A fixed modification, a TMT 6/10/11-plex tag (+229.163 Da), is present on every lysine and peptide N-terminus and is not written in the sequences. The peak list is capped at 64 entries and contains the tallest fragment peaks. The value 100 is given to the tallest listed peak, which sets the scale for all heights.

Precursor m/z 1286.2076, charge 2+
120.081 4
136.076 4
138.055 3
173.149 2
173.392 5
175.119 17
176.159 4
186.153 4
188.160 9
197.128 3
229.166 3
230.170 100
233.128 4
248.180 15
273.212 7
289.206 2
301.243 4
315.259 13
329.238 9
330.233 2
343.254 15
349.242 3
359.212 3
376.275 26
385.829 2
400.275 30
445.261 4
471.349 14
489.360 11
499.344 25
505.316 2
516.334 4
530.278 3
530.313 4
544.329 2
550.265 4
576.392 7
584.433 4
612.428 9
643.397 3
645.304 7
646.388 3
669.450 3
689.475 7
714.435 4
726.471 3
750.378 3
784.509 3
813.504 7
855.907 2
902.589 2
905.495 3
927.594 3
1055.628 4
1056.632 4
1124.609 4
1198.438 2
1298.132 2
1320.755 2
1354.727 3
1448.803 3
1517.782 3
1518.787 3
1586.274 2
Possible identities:
  IGVIGGSLEYTGAPYFAAISSIR: 0.99
Modifications: only the fixed ones
Theoretical neutral mass: 2570.3947 Da
Precursor mass error: +2.3 ppm
Matched intensity: 57%
Bonds covered: 11 of 22
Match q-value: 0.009
Protein match: ATP-dependent (S)-NAD(P)H-hydrate dehydratase (Naxd, Q9VVW8)
Location: 37-59
Interpreted peaks: 175.119 y1; 646.388 y6; 1124.609 y10; 343.254 b1; 400.275 b2; 499.344 b3; 612.428 b4; 669.450 b5; 726.471 b6; 813.504 b7; 1055.628 b9; 750.378 y14-17(2+); 315.259 a1; 471.349 a3; 584.433 a4; 550.265 int(PYFAA); 120.081 immonium F; 136.076 immonium Y; 230.170 tag ion; 1056.632 b9 isotope

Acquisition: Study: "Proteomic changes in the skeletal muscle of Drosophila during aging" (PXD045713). Organism(s): Drosophila melanogaster. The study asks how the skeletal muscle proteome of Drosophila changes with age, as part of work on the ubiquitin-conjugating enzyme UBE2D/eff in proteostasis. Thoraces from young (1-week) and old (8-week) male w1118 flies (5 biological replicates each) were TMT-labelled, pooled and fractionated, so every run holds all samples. The sample: run type: fraction series; strain: w1118; material: thorax (skeletal muscle), male; mixed conditions: age 1 week and 8 weeks; fraction: 15. Digested with trypsin. Mass spectrometer Orbitrap Fusion, fragmentation HCD.